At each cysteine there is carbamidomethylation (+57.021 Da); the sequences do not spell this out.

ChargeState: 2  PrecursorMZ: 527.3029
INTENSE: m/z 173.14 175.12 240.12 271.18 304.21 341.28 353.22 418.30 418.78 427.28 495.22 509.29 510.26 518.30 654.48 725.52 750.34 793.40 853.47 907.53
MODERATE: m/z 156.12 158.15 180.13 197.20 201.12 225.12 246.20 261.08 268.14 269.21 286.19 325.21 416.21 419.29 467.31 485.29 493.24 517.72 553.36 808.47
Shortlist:
- SLQATHAVVK, 99%
PTMs: none
Calculated monoisotopic mass: 1052.5978 Da
Intensity explained: 33%
Source protein: Uncharacterized protein (AB1Y20_000036, A0AB34K9C6)
Neutral mass: 1052.591 Da
Order not fixed by the main ion series: S1-L2, A7-V8
Marked peaks:
y2	246.20
y4	416.21
y5	553.36
y6	654.48
y7	725.52
y8	853.47
y8++	427.28
b2	201.12
b8	808.47
b9	907.53
a2	173.14
p-H2O++	518.30

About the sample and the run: The material is from Prymnesium parvum. The sample: strain: 12B1; material: lyophilized cell pellet; extract: tryptic peptides (urea/SDS lysate). Protein digestion was performed with trypsin. Mass spectrometer Orbitrap Fusion, fragmentation CID. MS2 resolution: low (0.5 m/z tolerance).